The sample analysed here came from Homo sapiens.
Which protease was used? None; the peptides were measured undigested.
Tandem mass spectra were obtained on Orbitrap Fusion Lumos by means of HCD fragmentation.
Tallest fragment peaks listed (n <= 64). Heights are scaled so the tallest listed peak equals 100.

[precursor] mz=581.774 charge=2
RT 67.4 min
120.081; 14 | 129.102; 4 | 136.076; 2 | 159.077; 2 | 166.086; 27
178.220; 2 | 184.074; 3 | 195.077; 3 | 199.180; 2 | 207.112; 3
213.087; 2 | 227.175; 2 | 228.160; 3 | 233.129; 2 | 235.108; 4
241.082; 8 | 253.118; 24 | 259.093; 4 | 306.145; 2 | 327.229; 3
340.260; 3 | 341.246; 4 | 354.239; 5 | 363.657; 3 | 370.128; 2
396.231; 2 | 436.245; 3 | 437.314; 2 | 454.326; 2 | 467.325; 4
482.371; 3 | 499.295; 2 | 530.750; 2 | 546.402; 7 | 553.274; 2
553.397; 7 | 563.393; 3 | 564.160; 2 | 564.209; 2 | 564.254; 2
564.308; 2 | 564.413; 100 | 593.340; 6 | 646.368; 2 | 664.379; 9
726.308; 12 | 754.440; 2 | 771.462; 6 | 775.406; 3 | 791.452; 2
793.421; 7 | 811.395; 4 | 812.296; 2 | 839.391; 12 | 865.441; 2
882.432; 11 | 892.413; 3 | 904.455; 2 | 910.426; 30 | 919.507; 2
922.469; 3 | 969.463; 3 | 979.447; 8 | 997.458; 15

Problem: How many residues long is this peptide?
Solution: It has 10 residues.

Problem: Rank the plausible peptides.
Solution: [Gln->pyro-Glu]-QEEEARLASF - 99%

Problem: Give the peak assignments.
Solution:
910.426  b8
166.086  y1
253.118  y2
997.458  b9
120.081  imm F
839.391  b7
726.308  b6
882.432  a8
664.379  y6
241.082  b2
979.447  b9-18
793.421  y7
593.340  y5
811.395  a7
235.108  y2-18
259.093  internal EE
363.657  b6(2+)
969.463  a9
775.406  y7-18
892.413  b8-18
922.469  y8
213.087  a2
370.128  b3
904.455  y8-18
306.145  y3-18
646.368  y6-18
159.077  internal AS

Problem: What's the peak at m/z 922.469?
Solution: m/z 922.469 corresponds to y8, i.e. the last 8 residues (EEARLASF), charge 1+.

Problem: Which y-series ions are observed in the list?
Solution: y1, y2, y5, y6, y7 and y8.